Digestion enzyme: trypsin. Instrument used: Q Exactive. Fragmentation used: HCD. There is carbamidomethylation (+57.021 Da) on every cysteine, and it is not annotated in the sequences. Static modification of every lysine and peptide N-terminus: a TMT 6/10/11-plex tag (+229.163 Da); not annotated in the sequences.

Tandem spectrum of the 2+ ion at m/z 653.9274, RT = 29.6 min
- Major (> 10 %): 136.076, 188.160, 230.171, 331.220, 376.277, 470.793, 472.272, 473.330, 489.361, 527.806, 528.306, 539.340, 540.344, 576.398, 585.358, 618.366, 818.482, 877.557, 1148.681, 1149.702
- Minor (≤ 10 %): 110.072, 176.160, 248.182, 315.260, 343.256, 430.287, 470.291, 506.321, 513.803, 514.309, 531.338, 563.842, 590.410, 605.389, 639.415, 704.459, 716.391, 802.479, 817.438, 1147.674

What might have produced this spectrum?
TVTSLSIK
Match confidence: 90%

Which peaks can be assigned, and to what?
cleaved tag (230.171) | y1 (376.277) | b1 (331.220) | y3 (576.398) | b6 (818.482) | y6 (877.557) | y2 (489.361) | b4 (618.366) | b2 (430.287) | b3 (531.338)

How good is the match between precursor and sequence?
Taking 653.9210 as the calculated m/z, the error equals +9.9 ppm.

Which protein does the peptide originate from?
Titin (TTN, Q8WZ42), residues 26375 to 26382.